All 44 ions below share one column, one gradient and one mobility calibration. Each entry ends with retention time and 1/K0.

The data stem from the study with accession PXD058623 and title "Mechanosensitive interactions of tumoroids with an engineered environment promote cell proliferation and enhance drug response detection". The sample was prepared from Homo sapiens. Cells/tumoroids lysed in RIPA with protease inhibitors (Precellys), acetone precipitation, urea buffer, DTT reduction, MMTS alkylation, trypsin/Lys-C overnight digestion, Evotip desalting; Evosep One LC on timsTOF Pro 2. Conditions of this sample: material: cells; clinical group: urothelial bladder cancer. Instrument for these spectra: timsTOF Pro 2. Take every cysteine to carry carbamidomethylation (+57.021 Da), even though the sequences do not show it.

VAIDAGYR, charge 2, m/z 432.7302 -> 1/K0 0.758, RT 14.5 min
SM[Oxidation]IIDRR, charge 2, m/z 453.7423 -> 1/K0 0.768, RT 7.1 min
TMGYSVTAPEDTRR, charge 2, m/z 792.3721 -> 1/K0 1.012, RT 14.6 min
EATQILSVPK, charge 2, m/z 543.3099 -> 1/K0 0.817, RT 22.4 min
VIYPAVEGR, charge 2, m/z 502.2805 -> 1/K0 0.816, RT 18.1 min
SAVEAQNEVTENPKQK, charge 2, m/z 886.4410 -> 1/K0 1.064, RT 8.5 min
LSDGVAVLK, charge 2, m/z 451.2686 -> 1/K0 0.771, RT 19.5 min
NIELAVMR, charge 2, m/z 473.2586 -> 1/K0 0.779, RT 27.2 min
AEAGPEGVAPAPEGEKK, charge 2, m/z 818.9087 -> 1/K0 1.000, RT 10.0 min
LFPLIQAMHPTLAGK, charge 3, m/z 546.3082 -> 1/K0 0.816, RT 36.2 min
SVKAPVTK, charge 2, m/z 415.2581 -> 1/K0 0.763, RT 6.0 min
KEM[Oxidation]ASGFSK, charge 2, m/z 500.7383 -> 1/K0 0.771, RT 5.5 min
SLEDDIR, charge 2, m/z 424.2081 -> 1/K0 0.759, RT 15.8 min
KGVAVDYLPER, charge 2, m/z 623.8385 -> 1/K0 0.888, RT 18.9 min
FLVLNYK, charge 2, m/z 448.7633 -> 1/K0 0.760, RT 29.6 min
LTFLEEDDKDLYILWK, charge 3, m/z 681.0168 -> 1/K0 0.891, RT 40.4 min
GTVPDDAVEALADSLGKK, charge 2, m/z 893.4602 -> 1/K0 1.156, RT 35.3 min
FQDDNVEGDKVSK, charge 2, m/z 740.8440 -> 1/K0 0.936, RT 9.4 min
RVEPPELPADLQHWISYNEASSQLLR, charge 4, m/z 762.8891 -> 1/K0 0.992, RT 39.6 min
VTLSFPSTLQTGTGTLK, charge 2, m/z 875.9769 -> 1/K0 1.086, RT 34.0 min
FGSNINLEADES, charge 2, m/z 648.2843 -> 1/K0 0.888, RT 26.6 min
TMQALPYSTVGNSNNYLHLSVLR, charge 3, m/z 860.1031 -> 1/K0 1.037, RT 35.0 min
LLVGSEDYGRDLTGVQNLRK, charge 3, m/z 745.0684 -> 1/K0 0.965, RT 26.5 min
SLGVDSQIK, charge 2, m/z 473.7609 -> 1/K0 0.803, RT 15.0 min
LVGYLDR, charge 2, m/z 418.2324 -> 1/K0 0.760, RT 19.0 min
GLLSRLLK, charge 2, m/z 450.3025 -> 1/K0 0.798, RT 28.1 min
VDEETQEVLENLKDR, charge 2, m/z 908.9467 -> 1/K0 1.148, RT 27.3 min
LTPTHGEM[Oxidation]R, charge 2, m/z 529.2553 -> 1/K0 0.838, RT 5.3 min
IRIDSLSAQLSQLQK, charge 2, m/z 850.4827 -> 1/K0 1.069, RT 32.0 min
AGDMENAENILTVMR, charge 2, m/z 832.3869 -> 1/K0 1.029, RT 35.2 min
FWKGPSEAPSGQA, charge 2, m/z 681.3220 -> 1/K0 0.884, RT 18.1 min
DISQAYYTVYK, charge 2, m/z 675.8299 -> 1/K0 0.938, RT 27.1 min
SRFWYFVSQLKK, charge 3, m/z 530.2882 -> 1/K0 0.788, RT 32.7 min
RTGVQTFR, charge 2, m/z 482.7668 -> 1/K0 0.792, RT 8.2 min
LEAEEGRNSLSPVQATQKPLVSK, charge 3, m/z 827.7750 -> 1/K0 1.022, RT 17.7 min
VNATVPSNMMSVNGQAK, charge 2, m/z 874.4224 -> 1/K0 1.062, RT 21.8 min
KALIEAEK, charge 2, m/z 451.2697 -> 1/K0 0.791, RT 8.5 min
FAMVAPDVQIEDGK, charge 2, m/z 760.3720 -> 1/K0 1.002, RT 31.1 min
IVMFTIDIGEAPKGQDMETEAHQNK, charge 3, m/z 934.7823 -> 1/K0 1.059, RT 32.5 min
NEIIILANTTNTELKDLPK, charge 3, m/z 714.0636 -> 1/K0 0.980, RT 35.2 min
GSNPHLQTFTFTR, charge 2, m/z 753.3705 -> 1/K0 0.982, RT 22.8 min
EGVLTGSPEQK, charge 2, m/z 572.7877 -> 1/K0 0.856, RT 11.9 min
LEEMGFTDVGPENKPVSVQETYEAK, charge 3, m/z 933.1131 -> 1/K0 1.002, RT 28.5 min
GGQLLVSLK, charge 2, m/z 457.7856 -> 1/K0 0.783, RT 26.2 min